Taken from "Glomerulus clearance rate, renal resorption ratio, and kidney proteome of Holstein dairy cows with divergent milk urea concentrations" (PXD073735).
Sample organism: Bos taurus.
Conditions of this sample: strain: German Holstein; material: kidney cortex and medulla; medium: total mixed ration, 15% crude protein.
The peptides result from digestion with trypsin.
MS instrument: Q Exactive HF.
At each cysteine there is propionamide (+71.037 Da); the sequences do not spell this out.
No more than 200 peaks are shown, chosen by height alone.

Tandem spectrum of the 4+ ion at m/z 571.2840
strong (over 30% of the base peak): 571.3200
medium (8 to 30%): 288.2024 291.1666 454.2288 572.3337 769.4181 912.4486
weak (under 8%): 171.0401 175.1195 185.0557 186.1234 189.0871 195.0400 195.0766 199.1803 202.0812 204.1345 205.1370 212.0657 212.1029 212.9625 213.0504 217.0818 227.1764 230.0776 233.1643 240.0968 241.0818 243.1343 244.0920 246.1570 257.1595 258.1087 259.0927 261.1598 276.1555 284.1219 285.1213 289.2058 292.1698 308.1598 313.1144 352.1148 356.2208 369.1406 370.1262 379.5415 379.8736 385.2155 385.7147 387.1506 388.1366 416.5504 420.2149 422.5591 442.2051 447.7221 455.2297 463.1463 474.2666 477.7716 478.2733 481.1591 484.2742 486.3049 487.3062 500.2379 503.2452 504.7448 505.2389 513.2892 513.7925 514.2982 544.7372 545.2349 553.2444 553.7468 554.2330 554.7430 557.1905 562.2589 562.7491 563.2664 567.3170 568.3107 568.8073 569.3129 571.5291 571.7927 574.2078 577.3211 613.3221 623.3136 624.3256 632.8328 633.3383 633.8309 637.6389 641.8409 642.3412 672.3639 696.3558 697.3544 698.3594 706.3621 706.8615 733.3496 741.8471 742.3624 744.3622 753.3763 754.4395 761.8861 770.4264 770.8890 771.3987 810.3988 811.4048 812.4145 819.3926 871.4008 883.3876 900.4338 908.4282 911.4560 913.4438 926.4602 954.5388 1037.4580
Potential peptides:
#1 ILEQEEEEEQAGKPGEPNKK - 99%
Mods: none
Mass error: -0.2 ppm
Matched intensity: 26%
Backbone bonds with an ion: 13 of 19
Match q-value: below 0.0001
Annotated peaks:
mz,ion
769.4181,y7+
513.2892,y10++
568.8073,y11-NH3++
199.1803,a2+
697.3544,y13-H2O++
568.3107,y11-H2O++
770.4264,y7+ isotope
486.3049,y4+
227.1764,b2+
641.8409,y12++
385.2155,y7++
577.3211,y11++
633.3383,y12-NH3++
513.7925,y10++ isotope
569.3129,y11-NH3++ isotope
369.1406,internal-EQE-H2O
477.7716,y9++
706.3621,y13++
613.3221,b5+
632.8328,y12-H2O++
742.3624,b6+
706.8615,y13++ isotope
871.4008,b7+
642.3412,y12++ isotope
370.1262,internal-EEE-H2O
385.7147,y7++ isotope
356.2208,b3+
284.1219,internal-PGE
478.2733,y9++ isotope
387.1506,internal-EQE
623.3136,internal-PGEPNK
514.2982,y10++ 2nd isotope
484.2742,b4+
770.8890,y14++
761.8861,y14-H2O++
257.1595,internal-AGK
672.3639,y6+
487.3062,y4+ isotope
954.5388,y9+
388.1366,internal-EEE
500.2379,internal-LEQE
Probable second peptide in the scan: DNTNEIYSGK, 2+, precursor 570.76. Ions: y2+ 204.1345, b2+ 230.0776, y3+ 291.1666, y4+ 454.2288, y5+ 567.3170, b5+ 574.2078, y6+ 696.3558, y7+ 810.3988